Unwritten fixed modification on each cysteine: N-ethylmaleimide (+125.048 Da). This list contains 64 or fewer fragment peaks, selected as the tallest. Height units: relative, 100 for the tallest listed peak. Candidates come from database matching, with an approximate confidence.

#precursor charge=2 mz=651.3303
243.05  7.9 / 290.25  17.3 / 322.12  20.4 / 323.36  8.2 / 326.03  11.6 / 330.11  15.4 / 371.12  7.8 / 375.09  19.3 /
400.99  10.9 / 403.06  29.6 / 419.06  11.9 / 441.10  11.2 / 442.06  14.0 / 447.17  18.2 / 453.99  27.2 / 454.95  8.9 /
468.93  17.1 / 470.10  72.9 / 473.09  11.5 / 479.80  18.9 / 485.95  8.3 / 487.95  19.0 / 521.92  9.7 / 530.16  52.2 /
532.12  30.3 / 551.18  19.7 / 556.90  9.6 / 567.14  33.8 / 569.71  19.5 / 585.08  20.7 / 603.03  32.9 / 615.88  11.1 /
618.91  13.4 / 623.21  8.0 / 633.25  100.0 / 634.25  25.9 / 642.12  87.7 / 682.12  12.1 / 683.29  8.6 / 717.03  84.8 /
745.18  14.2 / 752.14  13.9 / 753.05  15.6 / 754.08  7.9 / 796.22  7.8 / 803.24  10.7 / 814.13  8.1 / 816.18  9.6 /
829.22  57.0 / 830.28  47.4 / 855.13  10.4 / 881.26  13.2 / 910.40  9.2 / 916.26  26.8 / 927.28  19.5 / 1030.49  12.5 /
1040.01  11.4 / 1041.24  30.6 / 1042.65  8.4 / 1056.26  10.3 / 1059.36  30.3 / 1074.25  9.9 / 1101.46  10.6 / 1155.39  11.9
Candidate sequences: {"AEANSPLMLEAR": "firm"}
Modified residues: none | Molecular formula: C54H92N16O19S | Monoisotopic mass: 1300.6445 Da | Error: +1.2 ppm | Bond coverage: 7 of 11 | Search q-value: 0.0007
Annotation: 375.09 is y(3) | 470.10 is y(4)-H2O | 473.09 is b(5) | 487.95 is y(4) | 551.18 is y(10)++ | 615.88 is y(11)++ | 642.12 is precursor-H2O++ | 796.22 is b(8)-H2O | 814.13 is b(8) | 829.22 is y(7) | 916.26 is y(8) | 927.28 is b(9) | 1056.26 is b(10) | 1101.46 is y(10)

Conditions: Digestion of the proteins employed trypsin. Fragment spectra were generated by CID and measured on Orbitrap Fusion Lumos. MS2 resolution: low (0.5 m/z tolerance).